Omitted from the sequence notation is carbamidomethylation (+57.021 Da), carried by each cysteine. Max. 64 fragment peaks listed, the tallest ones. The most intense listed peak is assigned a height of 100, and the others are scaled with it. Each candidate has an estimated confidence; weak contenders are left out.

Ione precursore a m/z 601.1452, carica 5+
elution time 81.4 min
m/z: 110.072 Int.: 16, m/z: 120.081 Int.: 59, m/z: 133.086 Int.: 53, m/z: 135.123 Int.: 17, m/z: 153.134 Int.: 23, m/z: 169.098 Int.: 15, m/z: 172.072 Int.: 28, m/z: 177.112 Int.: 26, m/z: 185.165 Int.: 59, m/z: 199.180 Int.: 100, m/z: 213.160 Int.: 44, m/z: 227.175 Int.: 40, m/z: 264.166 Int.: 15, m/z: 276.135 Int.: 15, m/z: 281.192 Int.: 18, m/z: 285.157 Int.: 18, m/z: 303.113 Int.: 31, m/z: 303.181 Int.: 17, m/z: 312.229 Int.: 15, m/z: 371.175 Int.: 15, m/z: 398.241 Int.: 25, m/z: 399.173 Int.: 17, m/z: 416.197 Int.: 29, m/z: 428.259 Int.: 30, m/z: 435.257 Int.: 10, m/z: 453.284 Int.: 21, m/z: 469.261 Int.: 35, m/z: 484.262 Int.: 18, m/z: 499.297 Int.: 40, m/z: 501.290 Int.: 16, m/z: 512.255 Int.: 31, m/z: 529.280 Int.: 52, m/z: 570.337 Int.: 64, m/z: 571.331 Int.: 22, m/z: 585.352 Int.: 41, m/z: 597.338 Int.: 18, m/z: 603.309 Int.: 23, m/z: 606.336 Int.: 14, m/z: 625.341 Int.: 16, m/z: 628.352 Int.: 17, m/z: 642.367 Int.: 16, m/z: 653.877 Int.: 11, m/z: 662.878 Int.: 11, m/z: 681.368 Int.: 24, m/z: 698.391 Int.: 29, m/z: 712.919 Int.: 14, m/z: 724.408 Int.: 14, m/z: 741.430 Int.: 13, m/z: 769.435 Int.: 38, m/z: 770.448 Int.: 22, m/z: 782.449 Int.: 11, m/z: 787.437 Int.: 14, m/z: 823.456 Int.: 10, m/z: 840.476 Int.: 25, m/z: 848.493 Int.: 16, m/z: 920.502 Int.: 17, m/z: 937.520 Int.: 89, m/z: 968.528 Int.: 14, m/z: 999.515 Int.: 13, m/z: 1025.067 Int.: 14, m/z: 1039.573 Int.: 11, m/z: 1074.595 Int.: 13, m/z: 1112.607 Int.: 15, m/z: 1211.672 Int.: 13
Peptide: LLGNMIVIVLGHHLGK[Label:13C(6)]DFTPAAQAAFQK[Label:13C(6)]
Chance of being right: 99%
Runners-up: none
Theoretical neutral mass: 3000.6774 Da | Precursor mass error: +4.1 ppm | Share of listed intensity explained: 72% | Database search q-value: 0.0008 | Neutral mass: 3000.690 Da
Peak labels:
ion	m/z
a2+	199.180
y9+	937.520
y5+	570.337
F immonium	120.081
internal IV-CO	185.165
b5+	529.280
internal IV	213.160
y4+	499.297
b2+	227.175
y7+	769.435
y9++	469.261
b5-NH3+	512.255
internal GNM	303.113
y3+	428.259
internal LGNM	416.197
y6+	698.391
internal GN	172.072
y8+	840.476
b4+	398.241
y6-NH3+	681.368
y1+	153.134
internal LGN	285.157
y2+	281.192
y1-H2O+	135.123
y9-NH3+	920.502
a5+	501.290
H immonium	110.072
b6-NH3+	625.341
b6+	642.367
internal PA	169.098
internal FQ	276.135
y2-NH3+	264.166
internal VIV	312.229
y22+++	787.437
y19++	1025.067
y18++	968.528
b7-NH3+	724.408
b7+	741.430
y20++	1074.595
y8-NH3+	823.456

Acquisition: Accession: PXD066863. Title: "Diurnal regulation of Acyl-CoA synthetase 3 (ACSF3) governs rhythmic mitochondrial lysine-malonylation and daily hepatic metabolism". In terms of species, the sample is from Mus musculus. Experimental condition: material: liver; genotype: Acsf3 knockdown (sh-Acsf3); time: 21 hour; extract: anti-malonyl-lysine antibody enrichment; spike-in: heavy SILAC liver reference mix. Protein cleavage by trypsin. Which instrument and fragmentation? Orbitrap Exploris 480 and HCD.